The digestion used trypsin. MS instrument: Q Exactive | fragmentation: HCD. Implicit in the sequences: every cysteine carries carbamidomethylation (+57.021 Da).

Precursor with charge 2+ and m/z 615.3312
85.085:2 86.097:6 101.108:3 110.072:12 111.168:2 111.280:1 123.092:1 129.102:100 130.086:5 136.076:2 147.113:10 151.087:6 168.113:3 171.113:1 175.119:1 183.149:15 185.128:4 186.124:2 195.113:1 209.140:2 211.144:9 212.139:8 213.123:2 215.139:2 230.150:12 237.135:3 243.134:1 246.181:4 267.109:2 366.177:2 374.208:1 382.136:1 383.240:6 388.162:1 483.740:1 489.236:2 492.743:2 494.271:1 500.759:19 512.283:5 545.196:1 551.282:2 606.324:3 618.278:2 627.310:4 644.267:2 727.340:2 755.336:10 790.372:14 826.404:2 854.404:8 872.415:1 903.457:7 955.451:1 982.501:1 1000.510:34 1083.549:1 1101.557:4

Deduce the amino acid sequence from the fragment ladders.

The precursor at m/z 615.3312, charge 2+, has a neutral mass of 1228.648 Da.

Beginning at water plus a proton (19.018), read the y ions from the C-terminus:
y1 147.113: +128.095 = K
y2 246.181: +99.068 = V
y3 383.240: +137.059 = H
y4 512.283: +129.043 = E
y5 627.310: +115.027 = D
y6 790.372: +163.062 = Y
y7 903.457: +113.085 = L/I
y8 1000.510: +97.053 = P
y9 1101.557: +101.047 = T
From the final y ion to the whole peptide (MH+): 128.10 = K

Series: b; read from: N-terminus; start: a proton (1.007):
b2 230.150: +229.143 = a gap consistent with K + T
b(n) 1083.549: +853.399 = an open gap
Remaining mass between the last b ion and MH+ - H2O: 128.10 = K

So the match is KTPLYDEHVK, and its mass works out to 1228.645 Da. Telling L from I takes more than these masses.

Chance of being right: 0.99
Peaks accounted for:
129.102,y1-18
1000.510,y8
500.759,y8^2+
183.149,int(PL-28)
790.372,y6
110.072,H immonium
230.150,b2
147.113,y1
755.336,int(PLYDEH)
211.144,int(PL)
212.139,b2-18
903.457,y7
383.240,y3
86.097,L/I immonium
130.086,y1-17
512.283,y4
1101.557,y9
627.310,y5
246.181,y2
101.108,a1
606.324,precursor-18^2+
237.135,int(HV)
489.236,int(PLYD)
551.282,y9^2+
618.278,int(PLYDE)
492.743,b8^2+
267.109,int(EH)
213.123,b2-17
366.177,int(EHV)
136.076,Y immonium
209.140,int(HV-28)
982.501,y8-18
545.196,int(YDEH)
494.271,y4-18
374.208,int(PLY)
1083.549,b9
483.740,b8-18^2+
382.136,int(DEH)